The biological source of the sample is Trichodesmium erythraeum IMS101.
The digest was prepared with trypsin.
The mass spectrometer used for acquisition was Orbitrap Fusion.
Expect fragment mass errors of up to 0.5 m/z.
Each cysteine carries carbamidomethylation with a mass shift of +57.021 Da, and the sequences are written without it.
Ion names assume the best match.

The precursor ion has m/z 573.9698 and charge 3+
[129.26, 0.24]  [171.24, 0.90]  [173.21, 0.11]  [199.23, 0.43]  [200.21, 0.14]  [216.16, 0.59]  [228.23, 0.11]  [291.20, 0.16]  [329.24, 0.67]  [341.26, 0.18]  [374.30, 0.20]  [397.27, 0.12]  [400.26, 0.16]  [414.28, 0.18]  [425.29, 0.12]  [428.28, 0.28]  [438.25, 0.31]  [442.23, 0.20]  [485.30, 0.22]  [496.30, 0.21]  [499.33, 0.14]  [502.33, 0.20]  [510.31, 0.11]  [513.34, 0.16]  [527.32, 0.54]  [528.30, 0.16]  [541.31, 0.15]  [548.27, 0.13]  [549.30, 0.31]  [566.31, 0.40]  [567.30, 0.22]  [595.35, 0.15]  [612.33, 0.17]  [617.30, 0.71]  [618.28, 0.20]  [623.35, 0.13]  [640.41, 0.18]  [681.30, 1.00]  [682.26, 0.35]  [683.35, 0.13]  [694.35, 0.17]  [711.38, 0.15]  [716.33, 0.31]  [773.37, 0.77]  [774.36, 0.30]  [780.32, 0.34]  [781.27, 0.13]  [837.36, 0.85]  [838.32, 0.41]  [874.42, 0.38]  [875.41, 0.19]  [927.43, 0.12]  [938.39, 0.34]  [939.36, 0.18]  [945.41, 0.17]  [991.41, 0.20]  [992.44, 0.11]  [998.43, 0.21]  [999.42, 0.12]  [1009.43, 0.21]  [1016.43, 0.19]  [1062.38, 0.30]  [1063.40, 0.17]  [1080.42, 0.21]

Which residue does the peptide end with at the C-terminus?
Lysine [K].

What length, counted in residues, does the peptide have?
Residue count: 17.

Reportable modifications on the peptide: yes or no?
Yep: oxidation on M14.

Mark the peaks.
291.20 is y3 +GSK | 438.25 is y4 +M[Oxidation] | 566.31 is y5 +Q | 681.30 is y6 +D | 341.26 is y6++ | 780.32 is y7 +V | 837.36 is y8 +G | 938.39 is y9 +T | 1009.43 is y10 +A | 1080.42 is y11 +A | 199.23 is b2 +VV | 414.28 is b4 +TN | 527.32 is b5 +L | 640.41 is b6 +L | 442.23 is b9++ +AAT | 216.16 is y2-H2O | 548.27 is y5-H2O | 991.41 is y10-H2O | 510.31 is b5-NH3 | 623.35 is b6-NH3 | 171.24 is a2 | 499.33 is a5 | 528.30 is b5 13C | 682.26 is y6 13C | 781.27 is y7 13C | 838.32 is y8 13C | 939.36 is y9 13C | 992.44 is y10-H2O 13C

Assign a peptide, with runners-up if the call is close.
#1 VVTNLLAATGVDQM[Oxidation]GSK | 99%

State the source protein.
Conserved TM helix (Tery_0500, Q118W9), residues 262 to 278.